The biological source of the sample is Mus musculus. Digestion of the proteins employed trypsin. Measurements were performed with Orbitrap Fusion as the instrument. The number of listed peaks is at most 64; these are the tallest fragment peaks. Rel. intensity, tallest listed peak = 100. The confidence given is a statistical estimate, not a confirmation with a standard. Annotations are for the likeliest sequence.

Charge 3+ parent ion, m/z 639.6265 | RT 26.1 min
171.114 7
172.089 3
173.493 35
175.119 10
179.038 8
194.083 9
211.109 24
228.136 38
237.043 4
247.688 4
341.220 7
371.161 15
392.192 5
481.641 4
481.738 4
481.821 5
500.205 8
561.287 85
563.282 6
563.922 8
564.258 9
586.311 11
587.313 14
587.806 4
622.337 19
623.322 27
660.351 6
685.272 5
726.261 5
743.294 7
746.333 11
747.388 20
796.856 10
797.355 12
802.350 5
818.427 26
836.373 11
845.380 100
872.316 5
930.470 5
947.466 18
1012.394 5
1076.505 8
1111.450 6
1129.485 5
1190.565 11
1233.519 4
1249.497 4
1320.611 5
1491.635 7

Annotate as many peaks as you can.
175.12 is y1; 561.29 is y4; 660.35 is y5; 747.39 is y6; 818.43 is y7; 947.47 is y8; 1076.51 is y9; 1190.57 is y10; 1491.64 is y13; 746.33 is y13 2+; 796.86 is y14 2+; 845.38 is y15 2+; 563.92 is y15 3+; 228.14 is b2; 836.37 is y15-H2O 2+; 211.11 is b2-NH3; 371.16 is internal PTGD; 500.21 is internal PTGDE; 564.26 is y15 3+ isotope; 797.36 is y14 2+ isotope

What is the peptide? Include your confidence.
#1 VQPTGDENEEASVPC[Carboxymethyl]KR [almost certain, 99%]